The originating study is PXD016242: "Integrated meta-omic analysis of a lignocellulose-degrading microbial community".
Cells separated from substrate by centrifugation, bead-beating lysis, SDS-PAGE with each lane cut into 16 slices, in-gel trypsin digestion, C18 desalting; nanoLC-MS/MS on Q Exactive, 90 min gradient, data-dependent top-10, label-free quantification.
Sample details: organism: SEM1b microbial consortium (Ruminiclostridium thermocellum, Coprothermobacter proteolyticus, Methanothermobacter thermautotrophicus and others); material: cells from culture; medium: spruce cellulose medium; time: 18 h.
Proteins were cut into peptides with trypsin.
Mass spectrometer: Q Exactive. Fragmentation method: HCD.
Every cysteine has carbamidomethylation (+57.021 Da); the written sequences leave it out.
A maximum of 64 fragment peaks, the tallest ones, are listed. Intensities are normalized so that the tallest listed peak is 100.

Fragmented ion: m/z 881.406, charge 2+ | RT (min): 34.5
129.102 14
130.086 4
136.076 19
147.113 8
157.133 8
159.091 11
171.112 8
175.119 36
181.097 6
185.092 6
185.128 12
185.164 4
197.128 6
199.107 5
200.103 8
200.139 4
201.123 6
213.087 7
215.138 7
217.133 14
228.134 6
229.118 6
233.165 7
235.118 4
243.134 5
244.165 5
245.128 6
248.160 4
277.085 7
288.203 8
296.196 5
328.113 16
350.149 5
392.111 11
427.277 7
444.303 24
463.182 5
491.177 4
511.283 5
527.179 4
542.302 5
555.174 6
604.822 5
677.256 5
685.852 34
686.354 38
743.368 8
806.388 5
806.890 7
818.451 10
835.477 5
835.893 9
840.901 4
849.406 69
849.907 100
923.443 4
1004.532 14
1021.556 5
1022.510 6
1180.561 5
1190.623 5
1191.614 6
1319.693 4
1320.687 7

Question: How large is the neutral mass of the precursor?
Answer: 1760.797 Da, where the mass equals 2 times (m/z − 1.00728).

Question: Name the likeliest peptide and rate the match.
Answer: {"M(ox)EDYWWYLDLRR": "secure"}

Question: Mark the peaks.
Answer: precursor-64^2+i 849.91, precursor-64^2 849.41, y9^2+i 686.35, y1 175.12, y9^2 685.85, y3 444.30, Imm-Y 136.08, b3-64 328.11, y7-17 1004.53, b3 392.11, Imm-W 159.09, y6-17 818.45, y10^2 743.37, b2 277.09, y3-17 427.28, b2-64 213.09, b4 555.17, y7^2 511.28, b5-64 677.26, y4-17 542.30, y6 835.48, y7 1021.56, a4 527.18, b4-64 491.18

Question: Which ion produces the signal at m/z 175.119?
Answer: The signal at m/z 175.119 is annotated y1: the last residue (R), charge 1+.